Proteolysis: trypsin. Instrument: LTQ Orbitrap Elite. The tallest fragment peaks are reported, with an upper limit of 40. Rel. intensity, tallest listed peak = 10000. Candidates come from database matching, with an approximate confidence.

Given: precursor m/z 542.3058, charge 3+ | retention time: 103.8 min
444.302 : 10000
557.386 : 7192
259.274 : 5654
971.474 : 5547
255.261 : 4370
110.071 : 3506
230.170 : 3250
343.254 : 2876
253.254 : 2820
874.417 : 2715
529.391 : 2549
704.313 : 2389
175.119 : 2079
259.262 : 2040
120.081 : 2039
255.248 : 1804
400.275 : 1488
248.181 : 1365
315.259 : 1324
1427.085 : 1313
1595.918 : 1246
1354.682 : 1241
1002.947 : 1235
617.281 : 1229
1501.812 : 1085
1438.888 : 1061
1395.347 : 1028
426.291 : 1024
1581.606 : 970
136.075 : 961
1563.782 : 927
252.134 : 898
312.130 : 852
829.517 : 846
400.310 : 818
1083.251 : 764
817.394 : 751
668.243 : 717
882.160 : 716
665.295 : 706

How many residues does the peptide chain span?
Number of residues: 13.

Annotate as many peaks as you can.
175.12 -> y1 +R | 617.28 -> y5 | 704.31 -> y6 +S | 817.39 -> y7 +I | 874.42 -> y8 +G | 971.47 -> y9 +P | 343.25 -> b1 +(tmt)-L | 444.30 -> b2 +T | 557.39 -> b3 +I | 426.29 -> b2-H2O | 315.26 -> a1 | 529.39 -> a3 | 252.13 -> int PPG | 312.13 -> int SSH | 110.07 -> imm. H | 230.17 -> cleaved tag

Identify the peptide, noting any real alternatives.
(tmt)-LTIPPGISSHMSR - 99%